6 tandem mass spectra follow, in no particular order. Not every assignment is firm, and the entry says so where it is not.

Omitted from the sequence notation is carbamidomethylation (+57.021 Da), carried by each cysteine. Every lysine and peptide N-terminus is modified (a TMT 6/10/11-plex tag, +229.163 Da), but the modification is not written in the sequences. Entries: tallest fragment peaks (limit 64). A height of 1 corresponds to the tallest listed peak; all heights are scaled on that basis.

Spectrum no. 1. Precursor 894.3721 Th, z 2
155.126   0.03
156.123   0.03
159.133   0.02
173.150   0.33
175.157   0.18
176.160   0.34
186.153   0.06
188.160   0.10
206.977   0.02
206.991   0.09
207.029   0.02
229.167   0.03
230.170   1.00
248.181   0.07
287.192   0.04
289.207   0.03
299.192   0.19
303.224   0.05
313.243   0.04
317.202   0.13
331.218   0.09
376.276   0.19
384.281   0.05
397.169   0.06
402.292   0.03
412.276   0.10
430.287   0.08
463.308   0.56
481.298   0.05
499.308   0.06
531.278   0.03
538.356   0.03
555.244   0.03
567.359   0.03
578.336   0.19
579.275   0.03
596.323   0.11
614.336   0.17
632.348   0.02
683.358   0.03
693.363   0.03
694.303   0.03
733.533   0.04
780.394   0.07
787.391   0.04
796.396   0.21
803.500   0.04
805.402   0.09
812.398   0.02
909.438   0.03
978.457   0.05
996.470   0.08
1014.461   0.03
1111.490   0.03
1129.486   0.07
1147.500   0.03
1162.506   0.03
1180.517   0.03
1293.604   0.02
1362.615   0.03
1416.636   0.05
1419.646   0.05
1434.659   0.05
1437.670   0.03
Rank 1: S(ph)LSDS(ph)ESDDSK
ID confidence: likely
Could also be: S(ph)LS(ph)DSESDDSK [long shot]
Localization is not certain.
Ion assignments under the best match: whole tag at 230.170 | y1 at 376.276 | b1 at 397.169 | b2-H3PO4 at 412.276 | y2 at 463.308 | b3-H3PO4 at 499.308 | y3 at 578.336 | b3-H2O at 579.275 | b4-H3PO4 at 614.336 | y4 at 693.363 | b4-H2O at 694.303 | y5 at 780.394 | y6 at 909.438 | y7-H3PO4 at 978.457 | y9-H3PO4 at 1180.517 | y10-H3PO4 at 1293.604

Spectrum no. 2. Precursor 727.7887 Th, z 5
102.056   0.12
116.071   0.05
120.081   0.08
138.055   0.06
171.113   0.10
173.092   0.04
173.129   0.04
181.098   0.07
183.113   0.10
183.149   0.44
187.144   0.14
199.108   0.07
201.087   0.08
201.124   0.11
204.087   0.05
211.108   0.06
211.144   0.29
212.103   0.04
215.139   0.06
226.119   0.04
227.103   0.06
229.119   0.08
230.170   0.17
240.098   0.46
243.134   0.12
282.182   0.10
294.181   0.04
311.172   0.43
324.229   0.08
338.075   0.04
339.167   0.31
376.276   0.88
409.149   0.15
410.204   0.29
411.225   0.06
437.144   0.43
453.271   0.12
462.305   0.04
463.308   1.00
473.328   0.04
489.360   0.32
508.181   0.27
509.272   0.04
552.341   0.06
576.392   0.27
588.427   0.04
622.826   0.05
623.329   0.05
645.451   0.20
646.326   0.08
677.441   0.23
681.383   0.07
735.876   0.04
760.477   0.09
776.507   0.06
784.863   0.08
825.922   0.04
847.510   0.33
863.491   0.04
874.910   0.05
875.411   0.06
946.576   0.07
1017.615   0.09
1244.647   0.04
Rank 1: no peptide assigned

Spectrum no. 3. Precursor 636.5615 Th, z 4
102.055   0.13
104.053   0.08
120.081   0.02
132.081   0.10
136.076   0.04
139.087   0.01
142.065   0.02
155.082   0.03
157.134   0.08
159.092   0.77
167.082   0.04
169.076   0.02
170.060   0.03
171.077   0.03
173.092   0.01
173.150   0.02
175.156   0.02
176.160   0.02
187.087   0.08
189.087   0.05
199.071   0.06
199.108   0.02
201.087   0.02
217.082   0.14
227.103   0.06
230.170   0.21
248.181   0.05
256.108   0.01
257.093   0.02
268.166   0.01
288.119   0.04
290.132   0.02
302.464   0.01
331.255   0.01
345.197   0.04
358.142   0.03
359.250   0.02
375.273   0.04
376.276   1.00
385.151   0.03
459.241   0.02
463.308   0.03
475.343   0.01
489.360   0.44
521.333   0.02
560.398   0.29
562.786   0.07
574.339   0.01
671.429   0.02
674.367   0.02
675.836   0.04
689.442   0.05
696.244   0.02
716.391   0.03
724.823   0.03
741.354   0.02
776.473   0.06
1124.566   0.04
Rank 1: DNTRPGANS(ph)PEMWSEAIK at M+2
ID confidence: near certain
Ion assignments: immonium E at 102.055 | immonium M at 104.053 | PG internal at 155.082 | immonium W at 159.092 | EA-CO internal at 173.092 | SE-CO internal at 189.087 | SE-H2O internal at 199.071 | PE-CO internal at 199.108 | EA internal at 201.087 | SE internal at 217.082 | PE internal at 227.103 | whole tag at 230.170 | SEA internal at 288.119 | b1 at 345.197 | PEM internal at 358.142 | y1-NH3 at 359.250 | y1 at 376.276 | b2 at 459.241 | y2 at 489.360 | y3 at 560.398 | b9-H3PO4++ at 562.786 | y4-H2O at 671.429 | b11-H3PO4++ at 675.836 | y4 at 689.442 | b4 at 716.391 | b11++ at 724.823 | b12-H3PO4++ at 741.354 | y5 at 776.473 | b9-H3PO4 at 1124.566

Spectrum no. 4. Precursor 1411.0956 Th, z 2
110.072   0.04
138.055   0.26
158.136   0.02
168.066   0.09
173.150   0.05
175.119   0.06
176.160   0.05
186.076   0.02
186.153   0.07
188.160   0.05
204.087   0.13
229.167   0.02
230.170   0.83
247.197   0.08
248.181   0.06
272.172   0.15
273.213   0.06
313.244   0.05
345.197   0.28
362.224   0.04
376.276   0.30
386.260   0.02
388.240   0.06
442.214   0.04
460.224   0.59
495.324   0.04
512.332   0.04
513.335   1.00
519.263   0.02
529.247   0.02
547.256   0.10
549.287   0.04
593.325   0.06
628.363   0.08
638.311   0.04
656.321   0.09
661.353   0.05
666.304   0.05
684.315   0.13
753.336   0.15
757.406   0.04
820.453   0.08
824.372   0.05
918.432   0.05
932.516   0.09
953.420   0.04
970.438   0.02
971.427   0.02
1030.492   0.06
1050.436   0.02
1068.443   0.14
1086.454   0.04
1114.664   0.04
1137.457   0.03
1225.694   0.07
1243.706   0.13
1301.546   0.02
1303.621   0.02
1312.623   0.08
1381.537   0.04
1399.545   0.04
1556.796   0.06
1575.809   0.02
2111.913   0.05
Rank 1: no peptide assigned

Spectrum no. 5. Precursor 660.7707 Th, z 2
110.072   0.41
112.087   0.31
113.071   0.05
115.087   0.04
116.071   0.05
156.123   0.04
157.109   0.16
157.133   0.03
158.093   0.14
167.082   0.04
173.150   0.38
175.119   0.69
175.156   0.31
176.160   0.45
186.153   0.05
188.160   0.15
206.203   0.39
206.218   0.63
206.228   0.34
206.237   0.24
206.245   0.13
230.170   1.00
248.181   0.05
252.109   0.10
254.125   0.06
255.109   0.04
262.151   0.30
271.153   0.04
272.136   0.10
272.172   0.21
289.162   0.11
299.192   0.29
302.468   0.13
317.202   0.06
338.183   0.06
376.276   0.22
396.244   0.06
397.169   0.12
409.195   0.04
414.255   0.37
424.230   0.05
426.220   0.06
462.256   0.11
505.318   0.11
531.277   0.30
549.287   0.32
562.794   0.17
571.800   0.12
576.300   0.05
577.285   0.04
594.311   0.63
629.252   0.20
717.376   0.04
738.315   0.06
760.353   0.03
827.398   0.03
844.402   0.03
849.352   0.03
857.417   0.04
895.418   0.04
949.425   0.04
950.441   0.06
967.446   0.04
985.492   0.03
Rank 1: S(ph)YS(ph)PAHNR
ID confidence: very likely
Ion assignments: immonium H at 110.072 | immonium R-NH3 at 112.087 | y1-H2O at 157.109 | y1-NH3 at 158.093 | y1 at 175.119 | whole tag at 230.170 | y2-H2O at 271.153 | y2-NH3 at 272.136 | y2 at 289.162 | b1 at 397.169 | y3-NH3 at 409.195 | y3 at 426.220 | b2-H3PO4 at 462.256 | y5-NH3 at 577.285 | y5 at 594.311 | b3-H3PO4 at 629.252

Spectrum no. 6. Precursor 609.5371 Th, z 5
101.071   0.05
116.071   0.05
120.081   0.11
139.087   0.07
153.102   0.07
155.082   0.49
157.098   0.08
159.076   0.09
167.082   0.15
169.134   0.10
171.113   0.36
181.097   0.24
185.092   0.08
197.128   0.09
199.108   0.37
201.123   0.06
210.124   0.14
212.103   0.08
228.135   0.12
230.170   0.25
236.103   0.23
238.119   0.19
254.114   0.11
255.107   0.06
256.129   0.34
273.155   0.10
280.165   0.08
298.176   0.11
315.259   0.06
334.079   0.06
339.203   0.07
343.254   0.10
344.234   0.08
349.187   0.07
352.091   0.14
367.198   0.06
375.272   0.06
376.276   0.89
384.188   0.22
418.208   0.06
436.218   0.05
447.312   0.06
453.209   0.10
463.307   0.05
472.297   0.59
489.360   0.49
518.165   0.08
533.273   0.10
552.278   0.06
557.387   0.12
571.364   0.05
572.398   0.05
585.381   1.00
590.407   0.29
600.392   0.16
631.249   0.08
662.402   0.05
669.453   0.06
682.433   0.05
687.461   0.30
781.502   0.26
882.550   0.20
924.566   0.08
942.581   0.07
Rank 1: no reliable match

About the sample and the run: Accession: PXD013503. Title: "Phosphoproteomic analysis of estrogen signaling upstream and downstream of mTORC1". This one is from Homo sapiens. The study examines how estrogen signaling in breast cancer cells acts upstream and downstream of mTORC1 by comparing phosphoproteomes of cells treated with estrogen alone or with estrogen plus the mTOR inhibitor rapamycin. The samples were TMT-labelled and pooled, and each run holds all conditions mixed. The data come from Q Exactive.